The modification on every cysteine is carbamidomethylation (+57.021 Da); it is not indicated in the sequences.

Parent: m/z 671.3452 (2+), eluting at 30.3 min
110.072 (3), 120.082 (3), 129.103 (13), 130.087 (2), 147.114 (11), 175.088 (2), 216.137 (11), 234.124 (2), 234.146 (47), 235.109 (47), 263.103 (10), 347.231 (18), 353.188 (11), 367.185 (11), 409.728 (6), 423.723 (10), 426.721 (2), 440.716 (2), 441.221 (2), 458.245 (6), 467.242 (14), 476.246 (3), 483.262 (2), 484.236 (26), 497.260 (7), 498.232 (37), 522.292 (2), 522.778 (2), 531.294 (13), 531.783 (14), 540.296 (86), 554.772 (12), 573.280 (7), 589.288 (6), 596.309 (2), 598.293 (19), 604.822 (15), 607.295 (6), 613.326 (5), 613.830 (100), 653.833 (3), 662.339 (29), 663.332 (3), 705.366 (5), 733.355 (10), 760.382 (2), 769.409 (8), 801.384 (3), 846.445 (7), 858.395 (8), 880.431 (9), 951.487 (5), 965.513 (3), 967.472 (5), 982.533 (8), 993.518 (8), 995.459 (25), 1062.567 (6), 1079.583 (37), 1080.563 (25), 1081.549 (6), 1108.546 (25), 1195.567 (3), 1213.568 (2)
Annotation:
147.114 → y1
234.146 → y2
347.231 → y3
769.409 → y7
982.533 → y9
1079.583 → y10
540.296 → y10^2
613.830 → y11^2
263.103 → b2
573.280 → b5
801.384 → b7
858.395 → b8
995.459 → b9
498.232 → b9^2
1108.546 → b10
554.772 → b10^2
1195.567 → b11
598.293 → b11^2
129.103 → y1-H2O
130.087 → y1-NH3
216.137 → y2-H2O
965.513 → y9-NH3
483.262 → y9-NH3^2
1062.567 → y10-NH3
531.294 → y10-H2O^2
531.783 → y10-NH3^2
604.822 → y11-H2O^2
589.288 → b11-H2O^2
235.109 → a2
662.339 → precursor-H2O^2
110.072 → immonium H
120.082 → immonium F
Rank 1: DFPGRPMGHLSK (99%)
Mods: none
Molecular formula: C59H92N18O16S
Monoisotopic mass: 1340.6659 Da
Explained intensity: 75%
Bonds covered: 9 of 11
Taxon: Homo sapiens
Residues whose order the peaks leave open: G4-R5, P6-M7

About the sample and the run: The sample comes from Homo sapiens. Digest: trypsin. Fragmented by HCD.